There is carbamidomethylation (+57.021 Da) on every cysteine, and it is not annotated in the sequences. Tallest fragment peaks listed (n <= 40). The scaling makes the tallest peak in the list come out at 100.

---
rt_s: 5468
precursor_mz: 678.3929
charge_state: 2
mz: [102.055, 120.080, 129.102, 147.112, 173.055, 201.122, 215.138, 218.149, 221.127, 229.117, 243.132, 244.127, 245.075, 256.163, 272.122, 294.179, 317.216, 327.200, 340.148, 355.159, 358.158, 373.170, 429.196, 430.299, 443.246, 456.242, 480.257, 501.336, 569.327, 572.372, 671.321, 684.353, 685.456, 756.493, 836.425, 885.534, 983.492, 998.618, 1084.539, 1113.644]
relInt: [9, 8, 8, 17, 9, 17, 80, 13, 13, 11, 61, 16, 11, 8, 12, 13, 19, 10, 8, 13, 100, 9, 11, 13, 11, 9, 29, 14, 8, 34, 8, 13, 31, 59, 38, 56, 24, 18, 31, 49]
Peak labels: 102.055 [immonium E], 129.102 [y1-H2O], 147.112 [y1], 201.122 [y2-NH3], 215.138 [a2], 218.149 [y2], 229.117 [internal DL], 243.132 [b2], 245.075 [internal ED], 256.163 [internal AIA], 317.216 [y3], 327.200 [internal AIAA], 340.148 [b3-H2O], 358.158 [b3], 429.196 [internal DLEA], 430.299 [y4], 501.336 [y5], 572.372 [y6], 671.321 [b6], 685.456 [y7], 756.493 [y8], 885.534 [y9], 998.618 [y10], 1113.644 [y11]
Candidates: {"LEDLEAIAAIVAK": 0.99}
PTMs: none
Elemental formula: C61H106N14O20
Precursor error: +0.3 ppm
Share of listed intensity explained: 72%
Neutral mass: 1354.771 Da

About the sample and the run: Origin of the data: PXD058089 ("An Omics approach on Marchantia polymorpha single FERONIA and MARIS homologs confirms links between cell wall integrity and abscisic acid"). Sample source (organism): Marchantia polymorpha. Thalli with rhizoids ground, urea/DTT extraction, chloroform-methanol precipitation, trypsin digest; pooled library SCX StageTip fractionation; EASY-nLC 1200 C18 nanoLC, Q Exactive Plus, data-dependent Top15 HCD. Experimental condition: run type: fraction series; material: thallus with rhizoids; pooled conditions: Tak-1, Tak-2, Mpfer-1, Mpmri-1; extract: strong cation exchange fractionation; fraction: SCX fraction 6. Proteins were cut into peptides with trypsin. MS instrument: Q Exactive Plus | fragmentation: HCD.